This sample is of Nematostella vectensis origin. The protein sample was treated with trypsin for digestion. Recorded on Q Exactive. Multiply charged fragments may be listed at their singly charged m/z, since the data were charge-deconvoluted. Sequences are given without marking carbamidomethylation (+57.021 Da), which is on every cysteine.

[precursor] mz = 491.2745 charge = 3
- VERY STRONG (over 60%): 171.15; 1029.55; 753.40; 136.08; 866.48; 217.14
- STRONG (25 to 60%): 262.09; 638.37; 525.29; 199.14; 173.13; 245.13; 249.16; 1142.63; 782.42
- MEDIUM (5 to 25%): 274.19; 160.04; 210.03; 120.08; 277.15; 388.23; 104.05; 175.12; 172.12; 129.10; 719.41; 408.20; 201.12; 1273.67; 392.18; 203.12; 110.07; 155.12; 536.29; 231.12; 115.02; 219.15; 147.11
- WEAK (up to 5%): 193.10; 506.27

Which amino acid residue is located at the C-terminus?
Arginine, R.

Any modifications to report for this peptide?
No, nothing to report.

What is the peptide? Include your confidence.
VVMLYLDLHNVR - near certain, 99%

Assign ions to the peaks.
immonium M 104.05
immonium H 110.07
immonium Y 136.08
a2 171.15
y1 175.12
b2 199.14
int(VM-CO) 203.12
int(ML-CO) 217.14
int(VM) 231.12
int(ML) 245.13
int(LY-CO) 249.16
y2 274.19
int(LY) 277.15
y3 388.23
int(YLD) 392.18
int(MLY) 408.20
y8-H2O^2 506.27
y4 525.29
y5 638.37
b6 719.41
y6 753.40
y7 866.48
y8 1029.55
y9 1142.63
y10 1273.67

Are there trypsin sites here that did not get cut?
No.